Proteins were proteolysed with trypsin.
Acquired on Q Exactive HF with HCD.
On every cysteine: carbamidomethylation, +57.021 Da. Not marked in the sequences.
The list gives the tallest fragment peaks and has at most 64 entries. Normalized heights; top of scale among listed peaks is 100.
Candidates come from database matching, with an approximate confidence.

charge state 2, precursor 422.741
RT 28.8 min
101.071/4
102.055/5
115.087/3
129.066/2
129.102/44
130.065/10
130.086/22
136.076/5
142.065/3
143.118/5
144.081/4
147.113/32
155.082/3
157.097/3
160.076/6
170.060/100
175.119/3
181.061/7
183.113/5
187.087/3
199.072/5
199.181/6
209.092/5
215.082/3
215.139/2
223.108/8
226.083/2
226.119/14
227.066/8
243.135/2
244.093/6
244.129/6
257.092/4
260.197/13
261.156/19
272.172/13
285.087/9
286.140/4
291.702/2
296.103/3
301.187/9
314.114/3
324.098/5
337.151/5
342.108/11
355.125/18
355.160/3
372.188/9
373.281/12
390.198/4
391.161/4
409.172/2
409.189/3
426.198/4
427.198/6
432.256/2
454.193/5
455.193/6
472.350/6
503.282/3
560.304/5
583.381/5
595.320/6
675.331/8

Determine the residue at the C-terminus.
K = lysine.

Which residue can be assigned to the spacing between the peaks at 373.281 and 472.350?
The residue mass of valine (V) is 99.068, which matches the gap of 99.069.

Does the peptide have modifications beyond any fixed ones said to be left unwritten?
No modification to report.

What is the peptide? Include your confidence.
* EDQVLIK	high

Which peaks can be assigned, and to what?
- 129.102: y1-H2O
- 147.113: y1
- 130.086: y1-NH3
- 355.125: b3-H2O
- 260.197: y2
- 373.281: y3
- 227.066: b2-H2O
- 472.350: y4
- 102.055: a1
- 454.193: b4-H2O
- 583.381: y5-NH3
- 101.071: Imm-Q

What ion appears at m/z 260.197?
The peak at m/z 260.197 is the ion y2, which here means the last 2 residues (IK), charge 1+.

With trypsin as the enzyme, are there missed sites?
No.

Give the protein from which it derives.
NADPH-dependent alkenal/one oxidoreductase, chloroplastic (AOR, Q9ZUC1, Arabidopsis thaliana), residues 105 to 111; number of other genes with the same peptide: 3.

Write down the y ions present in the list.
y1, y2, y3 and y4.